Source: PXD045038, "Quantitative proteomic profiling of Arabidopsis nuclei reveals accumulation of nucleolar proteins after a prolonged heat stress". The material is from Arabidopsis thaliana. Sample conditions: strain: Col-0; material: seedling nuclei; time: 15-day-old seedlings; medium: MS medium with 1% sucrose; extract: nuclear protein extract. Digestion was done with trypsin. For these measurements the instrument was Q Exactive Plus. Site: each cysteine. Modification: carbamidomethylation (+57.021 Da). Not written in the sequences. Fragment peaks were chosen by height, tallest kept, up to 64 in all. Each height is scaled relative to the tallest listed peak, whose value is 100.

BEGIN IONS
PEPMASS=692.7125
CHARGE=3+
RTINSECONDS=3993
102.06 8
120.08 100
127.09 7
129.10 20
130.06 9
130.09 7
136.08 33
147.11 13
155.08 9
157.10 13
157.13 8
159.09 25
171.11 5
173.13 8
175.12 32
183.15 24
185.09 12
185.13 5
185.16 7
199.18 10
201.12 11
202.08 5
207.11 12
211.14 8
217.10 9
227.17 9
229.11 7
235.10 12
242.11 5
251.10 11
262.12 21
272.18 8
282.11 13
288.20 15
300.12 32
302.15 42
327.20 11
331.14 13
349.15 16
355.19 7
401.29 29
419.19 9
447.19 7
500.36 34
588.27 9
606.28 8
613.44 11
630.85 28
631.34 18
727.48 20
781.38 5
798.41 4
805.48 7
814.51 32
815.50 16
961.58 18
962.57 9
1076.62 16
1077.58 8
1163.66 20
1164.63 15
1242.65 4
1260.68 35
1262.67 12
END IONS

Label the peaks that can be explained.
120.08 is Imm-F; 127.09 is internal GP-CO; 155.08 is internal GP; 157.10 is internal PS-CO; 173.13 is internal SL-CO; 175.12 is y1; 183.15 is internal PI-CO; 185.09 is internal PS; 201.12 is internal SL; 202.08 is internal NS; 211.14 is internal PI; 262.12 is b2; 282.11 is internal PSD-H2O; 288.20 is y2; 300.12 is internal PSD; 327.20 is internal NLV; 331.14 is b3-H2O; 349.15 is b3; 355.19 is internal LSGP; 401.29 is y3; 447.19 is internal PSDF; 500.36 is y4; 588.27 is b6-H2O; 606.28 is b6; 613.44 is y5; 630.85 is y11++; 727.48 is y6; 798.41 is b8-H2O; 814.51 is y7; 961.58 is y8; 1076.62 is y9; 1163.66 is y10; 1260.68 is y11

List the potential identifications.
FNSLSGPIPSDFSNLVLLR (99%)

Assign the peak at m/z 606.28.
That's b6 at m/z 606.28, in other words the first 6 residues (FNSLSG), charge 1+.

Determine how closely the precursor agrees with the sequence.
By calculation the m/z is 692.7090, which means an error of +5.1 ppm.

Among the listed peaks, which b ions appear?
b2, b3 and b6.